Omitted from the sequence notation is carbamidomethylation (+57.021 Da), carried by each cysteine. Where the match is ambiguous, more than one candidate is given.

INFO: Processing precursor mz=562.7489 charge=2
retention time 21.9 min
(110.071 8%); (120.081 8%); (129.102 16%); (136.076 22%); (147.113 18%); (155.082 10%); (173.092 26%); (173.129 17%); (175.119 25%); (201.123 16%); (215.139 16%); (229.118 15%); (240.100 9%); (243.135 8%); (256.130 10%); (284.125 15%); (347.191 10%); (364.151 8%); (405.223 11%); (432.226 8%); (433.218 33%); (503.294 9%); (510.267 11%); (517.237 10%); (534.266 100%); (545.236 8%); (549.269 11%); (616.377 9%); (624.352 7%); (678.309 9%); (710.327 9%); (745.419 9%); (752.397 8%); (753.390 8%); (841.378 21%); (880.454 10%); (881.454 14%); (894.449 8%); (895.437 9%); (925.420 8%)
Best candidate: [+26.0157]-EQYEAMAEK [85%]
Modifications: an acetaldehyde adduct on the N-terminus
Backbone bonds with an ion: 5 of 8
Peak identities:
ion	m/z
y1-H2O	129.102
Imm-Y	136.076
y1	147.113
a2	256.130
b2	284.125
y3	347.191
y5	549.269
y6	678.309
y7	841.378

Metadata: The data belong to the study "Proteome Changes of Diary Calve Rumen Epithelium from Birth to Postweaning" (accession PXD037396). organism=Bos taurus. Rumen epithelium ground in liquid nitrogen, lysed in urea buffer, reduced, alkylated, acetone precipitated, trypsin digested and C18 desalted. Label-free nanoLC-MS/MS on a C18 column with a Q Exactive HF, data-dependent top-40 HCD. Experimental condition: strain: Holstein; material: rumen epithelium. Enzyme: trypsin. MS/MS on Q Exactive HF, fragmentation by HCD.